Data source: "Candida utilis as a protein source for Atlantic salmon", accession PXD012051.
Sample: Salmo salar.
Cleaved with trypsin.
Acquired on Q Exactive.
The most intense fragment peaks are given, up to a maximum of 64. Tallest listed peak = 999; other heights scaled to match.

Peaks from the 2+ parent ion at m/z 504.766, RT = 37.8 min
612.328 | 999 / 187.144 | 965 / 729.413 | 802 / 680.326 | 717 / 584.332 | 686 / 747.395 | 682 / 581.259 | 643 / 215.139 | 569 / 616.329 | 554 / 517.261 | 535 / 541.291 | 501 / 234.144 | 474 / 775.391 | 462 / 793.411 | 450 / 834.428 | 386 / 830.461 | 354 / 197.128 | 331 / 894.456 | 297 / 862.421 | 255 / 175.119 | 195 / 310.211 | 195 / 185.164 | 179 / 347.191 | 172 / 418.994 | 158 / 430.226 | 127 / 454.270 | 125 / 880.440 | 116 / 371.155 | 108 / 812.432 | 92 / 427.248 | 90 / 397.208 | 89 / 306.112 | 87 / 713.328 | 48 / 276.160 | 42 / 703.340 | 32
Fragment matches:
  612.328 b5
  584.332 a5
  747.395 a6
  541.291 b4
  234.144 y2
  775.391 b6
  834.428 a7
  862.421 b7
  427.248 b3
  397.208 y3
  713.328 y6
Call: [+26.0157]-RLMNAYSK
ID confidence: 0.80
Not ruled out: other [0.20]